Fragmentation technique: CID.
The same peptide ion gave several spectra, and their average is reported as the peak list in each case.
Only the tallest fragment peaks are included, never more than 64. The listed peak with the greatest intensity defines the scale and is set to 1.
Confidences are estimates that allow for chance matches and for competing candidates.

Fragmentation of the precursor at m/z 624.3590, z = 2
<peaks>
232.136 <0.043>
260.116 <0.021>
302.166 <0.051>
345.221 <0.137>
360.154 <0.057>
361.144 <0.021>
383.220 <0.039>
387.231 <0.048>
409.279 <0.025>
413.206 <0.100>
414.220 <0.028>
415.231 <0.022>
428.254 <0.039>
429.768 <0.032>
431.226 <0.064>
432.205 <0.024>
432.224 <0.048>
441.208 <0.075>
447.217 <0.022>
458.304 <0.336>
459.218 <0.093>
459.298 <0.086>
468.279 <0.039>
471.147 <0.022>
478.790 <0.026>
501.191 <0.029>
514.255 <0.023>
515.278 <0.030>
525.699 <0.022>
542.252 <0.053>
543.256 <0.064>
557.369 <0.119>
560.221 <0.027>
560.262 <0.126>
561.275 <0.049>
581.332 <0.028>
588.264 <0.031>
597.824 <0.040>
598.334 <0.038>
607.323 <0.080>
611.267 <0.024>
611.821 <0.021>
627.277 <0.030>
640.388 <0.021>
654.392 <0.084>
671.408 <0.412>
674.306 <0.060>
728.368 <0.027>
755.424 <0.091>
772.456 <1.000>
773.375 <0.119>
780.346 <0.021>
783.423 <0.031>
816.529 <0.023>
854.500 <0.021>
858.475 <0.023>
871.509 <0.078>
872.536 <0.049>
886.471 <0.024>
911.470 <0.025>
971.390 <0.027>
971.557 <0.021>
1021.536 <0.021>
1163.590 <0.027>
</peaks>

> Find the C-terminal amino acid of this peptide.
Arginine [R].

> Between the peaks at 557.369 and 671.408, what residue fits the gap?
That is a gap of 114.039, so it matches asparagine (N) (residue mass 114.043).

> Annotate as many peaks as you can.
y2: 232.136
y3: 345.221
y4: 458.304
y5: 557.369
y6: 671.408
y7: 772.456
y8: 871.509
y6-NH3: 654.392
y7-NH3: 755.424
y8-NH3: 854.500
b3-NH3: 360.154
b4-NH3: 459.218
b5-NH3: 560.262
b6-NH3: 674.306
b7-NH3: 773.375
internal-TVT: 302.166
b5-NH3 isotope: 561.275

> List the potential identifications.
QFTVTNVLLGR (firm, 99%)

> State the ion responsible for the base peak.
The peak at m/z 772.456 is the ion y7, which here means the last 7 residues (TNVLLGR), charge 1+.

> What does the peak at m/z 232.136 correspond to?
That peak, m/z 232.136, is y2: the last 2 residues (GR), charge 1+.

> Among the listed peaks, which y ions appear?
y2, y3, y4, y5, y6, y7 and y8.